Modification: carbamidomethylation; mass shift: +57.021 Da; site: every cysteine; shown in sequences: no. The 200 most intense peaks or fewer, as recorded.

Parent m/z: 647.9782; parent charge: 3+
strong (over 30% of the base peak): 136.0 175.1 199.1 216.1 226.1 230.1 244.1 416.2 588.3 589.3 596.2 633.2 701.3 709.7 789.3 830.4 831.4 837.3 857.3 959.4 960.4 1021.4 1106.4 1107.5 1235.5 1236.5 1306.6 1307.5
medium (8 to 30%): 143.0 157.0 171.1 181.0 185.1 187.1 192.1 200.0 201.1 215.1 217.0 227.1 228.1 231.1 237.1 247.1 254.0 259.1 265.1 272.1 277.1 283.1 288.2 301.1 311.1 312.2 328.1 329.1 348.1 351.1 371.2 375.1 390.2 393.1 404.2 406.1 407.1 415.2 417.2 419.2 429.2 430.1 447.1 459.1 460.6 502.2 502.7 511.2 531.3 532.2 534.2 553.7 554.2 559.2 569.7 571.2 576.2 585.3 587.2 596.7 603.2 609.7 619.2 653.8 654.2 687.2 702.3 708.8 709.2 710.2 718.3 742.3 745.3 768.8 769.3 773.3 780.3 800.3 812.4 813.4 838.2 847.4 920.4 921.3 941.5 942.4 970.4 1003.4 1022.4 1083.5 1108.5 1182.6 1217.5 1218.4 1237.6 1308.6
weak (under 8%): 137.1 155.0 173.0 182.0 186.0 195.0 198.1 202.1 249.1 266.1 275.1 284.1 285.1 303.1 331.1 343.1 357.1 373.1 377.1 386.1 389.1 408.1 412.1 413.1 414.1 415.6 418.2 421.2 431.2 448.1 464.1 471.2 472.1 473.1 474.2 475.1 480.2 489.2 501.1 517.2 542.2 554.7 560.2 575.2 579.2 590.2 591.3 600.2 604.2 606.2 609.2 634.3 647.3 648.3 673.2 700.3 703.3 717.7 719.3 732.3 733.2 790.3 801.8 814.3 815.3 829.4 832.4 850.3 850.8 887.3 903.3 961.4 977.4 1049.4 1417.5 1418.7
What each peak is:
mz,ion
136.0,immonium Y
157.0,y1-H2O
175.1,y1
216.1,a2
244.1,b2
288.2,y2
351.1,y6^2+
407.1,b3
408.1,b3 iso1
416.2,y3
417.2,y3 iso1
531.3,y4
532.2,y4 iso1
554.2,y9^2+
571.2,y5-NH3
588.3,y5
589.3,y5 iso1
619.2,b5-NH3
653.8,y11^2+
701.3,y6
702.3,y6 iso1
718.3,y12^2+
768.8,y13^2+
812.4,y7-H2O
830.4,y7
831.4,y7 iso1
959.4,y8
1106.4,y9
1235.5,y10
1306.6,y11
Best hit: NEYTQAEFEEIGDKIR
Match confidence: firm
PTMs: none
Chemical formula: C84H128N22O31
Error: +0.6 ppm
Cleavages seen: 14 of 15
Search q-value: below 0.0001
Protein: 4-hydroxy-3-methylbut-2-en-1-yl diphosphate synthase (ferredoxin) (ispG, Q10W70)
Taxon: Trichodesmium erythraeum
Observed mass: 1940.913 Da
Residues the ladder does not order: N1-E2

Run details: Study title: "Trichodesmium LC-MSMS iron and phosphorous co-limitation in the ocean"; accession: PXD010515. Sample origin: Trichodesmium erythraeum IMS101. The sample: strain: IMS101. The peptides come from proteins digested with trypsin. The mass spectrometer used for acquisition was Orbitrap Fusion. Fragment tolerance: 0.5 m/z.